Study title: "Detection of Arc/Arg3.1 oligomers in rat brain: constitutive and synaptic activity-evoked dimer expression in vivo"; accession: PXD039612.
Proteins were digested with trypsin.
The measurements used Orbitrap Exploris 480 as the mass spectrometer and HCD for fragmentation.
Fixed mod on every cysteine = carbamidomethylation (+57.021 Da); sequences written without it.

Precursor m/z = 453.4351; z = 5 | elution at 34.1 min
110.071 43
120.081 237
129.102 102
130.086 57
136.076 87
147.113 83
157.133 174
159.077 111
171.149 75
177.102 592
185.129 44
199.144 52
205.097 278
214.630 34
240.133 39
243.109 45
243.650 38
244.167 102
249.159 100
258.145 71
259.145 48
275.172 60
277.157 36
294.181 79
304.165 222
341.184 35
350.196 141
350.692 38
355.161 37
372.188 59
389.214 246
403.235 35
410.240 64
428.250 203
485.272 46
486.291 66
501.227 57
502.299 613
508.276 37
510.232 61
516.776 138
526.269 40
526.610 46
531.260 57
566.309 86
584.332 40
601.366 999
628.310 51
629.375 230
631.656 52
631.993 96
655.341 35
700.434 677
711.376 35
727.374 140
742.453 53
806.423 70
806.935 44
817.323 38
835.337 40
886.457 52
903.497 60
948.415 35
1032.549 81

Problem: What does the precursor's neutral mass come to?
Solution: Taking the proton mass 1.00728 off the m/z and then multiplying by 5 gives 2262.139 Da.

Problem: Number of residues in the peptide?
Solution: Number of residues: 20.

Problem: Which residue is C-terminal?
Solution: It is lysine (K).

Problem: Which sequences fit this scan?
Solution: ALDASGHHETLVEEQRPVFK
P(correct): 0.99

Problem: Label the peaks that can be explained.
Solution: y1+ (147.113), y2+ (294.181), y7+ (903.497), y8+ (1032.549), y8++ (516.776), y9++ (566.309), y13++ (806.423), y16+++ (631.656), y17+++ (655.341), b2+ (185.129), b10++ (510.232), y1-H2O+ (129.102), y1-NH3+ (130.086), y2-NH3+ (277.157), y5-NH3+ (629.375), b10-H2O++ (501.227), a2+ (157.133), immonium H (110.071), immonium F (120.081), y16+++ isotope (631.993)
Probably co-isolated: GFVVINQK (2+), giving b2+ (205.097), y2+ (275.172), b3+ (304.165), y3+ (389.214), b4+ (403.235), y4+ (502.299), y5+ (601.366), y6+ (700.434)